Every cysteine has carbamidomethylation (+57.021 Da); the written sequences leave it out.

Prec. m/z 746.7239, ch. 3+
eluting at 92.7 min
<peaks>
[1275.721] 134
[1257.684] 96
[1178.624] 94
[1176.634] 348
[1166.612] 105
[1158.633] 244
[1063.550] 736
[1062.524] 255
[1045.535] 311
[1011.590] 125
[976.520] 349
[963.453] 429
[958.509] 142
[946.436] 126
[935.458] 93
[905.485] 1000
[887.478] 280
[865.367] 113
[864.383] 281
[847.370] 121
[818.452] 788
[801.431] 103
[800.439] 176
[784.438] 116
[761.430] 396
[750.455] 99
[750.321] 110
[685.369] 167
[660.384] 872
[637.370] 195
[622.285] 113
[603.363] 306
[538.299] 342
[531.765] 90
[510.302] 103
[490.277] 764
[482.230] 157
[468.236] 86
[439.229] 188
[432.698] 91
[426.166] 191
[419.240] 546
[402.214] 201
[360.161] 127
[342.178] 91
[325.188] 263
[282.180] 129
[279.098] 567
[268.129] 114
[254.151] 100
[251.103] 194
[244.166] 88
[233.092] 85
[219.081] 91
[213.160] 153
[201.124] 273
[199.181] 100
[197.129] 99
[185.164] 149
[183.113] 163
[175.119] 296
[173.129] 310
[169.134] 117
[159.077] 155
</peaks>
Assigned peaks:
175.119,y1 +R
419.240,y3 +PF
490.277,y4 +A
603.363,y5 +I
660.384,y6 +G
761.430,y7 +T
818.452,y8 +G
905.485,y9 +S
976.520,y10 +A
1063.550,y11 +S
1176.634,y12 +L
279.098,b2 +YD
426.166,b3 +F
622.285,b5 +PV
864.383,b7 +QN
963.453,b8 +V
1062.524,b9 +V
402.214,y3-NH3
800.439,y8-H2O
801.431,y8-NH3
887.478,y9-H2O
958.509,y10-H2O
1045.535,y11-H2O
1158.633,y12-H2O
1257.684,y13-H2O
847.370,b7-NH3
946.436,b8-NH3
251.103,a2
935.458,a8
159.077,internal-SA
169.134,internal-PV-CO
173.129,internal-LS-CO
183.113,internal-LS-H2O
185.164,internal-VL-CO
197.129,internal-PV
201.124,internal-LS
213.160,internal-VL
282.180,internal-IAP
325.188,internal-PVQ
342.178,internal-VQN
439.229,internal-PVQN
538.299,internal-PVQNV
637.370,internal-PVQNVV
First choice: YDFPVQNVVLSASGTGIAPFR
Match probability: 0.99
Theoretical neutral mass: 2237.1481 Da
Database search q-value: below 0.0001
From protein: Oxidoreductase FAD/NAD(P)-binding domain-containing protein (Esi_0308_0003, D7FWK8)
Location: 180-200
Measured neutral mass: 2237.150 Da

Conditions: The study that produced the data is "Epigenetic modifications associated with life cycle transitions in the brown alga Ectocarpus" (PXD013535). Sampled organism(s): Ectocarpus siliculosus. Sample details: strain: Ec32; material: histones from isolated nuclei; extract: acid-extracted histones, SDS-PAGE gel band, protease digest. The peptides come from proteins digested with trypsin. The spectra come from Q Exactive HF-X, and fragmentation was by HCD.